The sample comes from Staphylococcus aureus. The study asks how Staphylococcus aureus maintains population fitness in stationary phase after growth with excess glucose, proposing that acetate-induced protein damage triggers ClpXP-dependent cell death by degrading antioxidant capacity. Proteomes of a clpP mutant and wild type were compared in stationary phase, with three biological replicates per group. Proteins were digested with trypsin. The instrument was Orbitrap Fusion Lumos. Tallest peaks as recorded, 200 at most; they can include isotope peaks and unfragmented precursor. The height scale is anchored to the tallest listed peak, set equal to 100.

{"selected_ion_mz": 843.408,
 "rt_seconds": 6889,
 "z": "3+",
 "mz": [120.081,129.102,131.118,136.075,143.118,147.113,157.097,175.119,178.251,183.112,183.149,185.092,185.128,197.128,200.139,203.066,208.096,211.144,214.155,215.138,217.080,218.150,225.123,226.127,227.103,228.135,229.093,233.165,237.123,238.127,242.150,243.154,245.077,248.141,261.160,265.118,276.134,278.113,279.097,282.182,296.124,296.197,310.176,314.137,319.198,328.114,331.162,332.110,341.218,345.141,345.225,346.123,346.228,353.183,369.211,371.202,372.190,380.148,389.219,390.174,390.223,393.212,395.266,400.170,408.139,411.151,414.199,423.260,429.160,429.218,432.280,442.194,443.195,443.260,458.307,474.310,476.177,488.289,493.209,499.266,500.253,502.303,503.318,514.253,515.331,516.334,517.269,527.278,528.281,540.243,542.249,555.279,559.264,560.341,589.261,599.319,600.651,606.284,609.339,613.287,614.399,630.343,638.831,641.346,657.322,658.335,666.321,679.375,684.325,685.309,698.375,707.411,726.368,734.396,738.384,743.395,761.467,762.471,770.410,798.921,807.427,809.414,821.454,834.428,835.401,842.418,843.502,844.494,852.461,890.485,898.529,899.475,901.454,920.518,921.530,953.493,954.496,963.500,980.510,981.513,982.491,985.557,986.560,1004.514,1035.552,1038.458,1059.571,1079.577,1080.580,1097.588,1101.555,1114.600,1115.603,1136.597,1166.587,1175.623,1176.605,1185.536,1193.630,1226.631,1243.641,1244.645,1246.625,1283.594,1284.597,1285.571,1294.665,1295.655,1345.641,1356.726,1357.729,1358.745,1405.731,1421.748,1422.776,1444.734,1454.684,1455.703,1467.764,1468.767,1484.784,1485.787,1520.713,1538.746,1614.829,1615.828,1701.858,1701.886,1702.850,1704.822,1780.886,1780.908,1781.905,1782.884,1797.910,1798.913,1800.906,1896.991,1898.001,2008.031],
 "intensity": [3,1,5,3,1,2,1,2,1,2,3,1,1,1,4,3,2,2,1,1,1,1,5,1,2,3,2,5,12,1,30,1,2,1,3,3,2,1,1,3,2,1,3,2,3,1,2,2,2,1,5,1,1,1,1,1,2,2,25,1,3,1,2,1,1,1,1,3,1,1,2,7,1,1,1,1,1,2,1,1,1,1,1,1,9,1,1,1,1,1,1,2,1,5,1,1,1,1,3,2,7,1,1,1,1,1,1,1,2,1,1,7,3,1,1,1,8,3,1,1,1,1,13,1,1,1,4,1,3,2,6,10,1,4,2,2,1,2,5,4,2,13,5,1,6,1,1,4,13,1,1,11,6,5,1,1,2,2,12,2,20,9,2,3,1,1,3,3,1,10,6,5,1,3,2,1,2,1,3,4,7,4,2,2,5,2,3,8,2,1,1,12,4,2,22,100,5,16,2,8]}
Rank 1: SDEPIALTYDETGTDVNFGALTAK
Probability correct: 90%
Molecular formula: C110H170N26O42
Intensity explained: 13%
Taxon: Staphylococcus aureus
Measured neutral mass: 2527.202 Da
Residues the ladder does not order: S1-D2, T8-Y9, D10-E11
Annotation: 120.08 is Imm-F | 129.10 is y1-H2O | 136.08 is Imm-Y | 147.11 is y1 | 200.14 is y2-H2O | 203.07 is b2 | 218.15 is y2 | 319.20 is y3 | 332.11 is b3 | 411.15 is b4-H2O | 429.16 is b4 | 432.28 is y4 | 503.32 is y5 | 514.25 is a5 | 542.25 is b5 | 560.34 is y6 | 613.29 is b6 | 638.83 is y13-H2O^2 | 698.38 is a7 | 707.41 is y7 | 726.37 is b7 | 809.41 is b8-H2O | 821.45 is y8 | 920.52 is y9 | 1035.55 is y10 | 1136.60 is y11 | 1193.63 is y12 | 1294.67 is y13 | 1520.71 is y15-H2O | 1538.75 is y15
Another precursor seems to contribute: LQFIQVPSEQLEESHFVGIGLR (3+), giving 175.12 is y1 | 242.15 is b2 | 345.23 is y3 | 389.22 is b3 | 458.31 is y4 | 502.30 is b4 | 515.33 is y5 | 614.40 is y6 | 761.47 is y7 | 898.53 is y8 | 985.56 is y9 | 1114.60 is y10 | 1243.64 is y11 | 1356.73 is y12 | 1484.78 is y13 | 1797.91 is y16 | 1896.99 is y17